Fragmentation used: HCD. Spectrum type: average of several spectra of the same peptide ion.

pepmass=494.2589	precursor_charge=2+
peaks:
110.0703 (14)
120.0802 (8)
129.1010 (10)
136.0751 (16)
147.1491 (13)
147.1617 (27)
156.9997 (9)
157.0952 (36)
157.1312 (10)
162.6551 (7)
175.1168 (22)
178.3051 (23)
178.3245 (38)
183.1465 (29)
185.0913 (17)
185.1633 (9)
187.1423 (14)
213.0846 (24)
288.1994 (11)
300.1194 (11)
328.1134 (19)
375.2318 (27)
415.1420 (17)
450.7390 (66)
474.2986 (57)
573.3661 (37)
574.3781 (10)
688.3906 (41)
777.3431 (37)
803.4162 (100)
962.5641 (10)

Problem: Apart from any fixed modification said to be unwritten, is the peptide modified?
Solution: Yes, the peptide has deamidation on N3.

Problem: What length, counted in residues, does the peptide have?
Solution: 9 residues in total.

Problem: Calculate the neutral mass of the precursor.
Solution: Subtract 1.00728 from the m/z and multiply the result by 2: 986.503 Da.

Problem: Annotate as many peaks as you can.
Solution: 175.1168 -> y1, 288.1994 -> y2, 375.2318 -> y3, 474.2986 -> y4, 573.3661 -> y5, 688.3906 -> y6, 803.4162 -> y7, 450.7390 -> y8++, 185.0913 -> b2, 300.1194 -> b3, 415.1420 -> b4, 157.0952 -> a2, 213.0846 -> internal PN[Deamidated], 328.1134 -> internal PN[Deamidated]D, 574.3781 -> y5 isotope

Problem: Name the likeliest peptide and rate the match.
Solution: SPN[Deamidated]DVVSIR
P(correct): 99%
Could also be: none

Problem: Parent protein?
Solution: Small ribosomal subunit protein uS4 (rpsD, P0A7V8), residues 138 to 146.

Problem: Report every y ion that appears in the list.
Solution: y1, y2, y3, y4, y5, y6, y7 and y8.

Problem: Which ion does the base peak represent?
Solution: At m/z 803.4162 the ion is y7, which denotes the last 7 residues (NDVVSIR), charge 1+.

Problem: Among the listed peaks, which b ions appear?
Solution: b2, b3 and b4.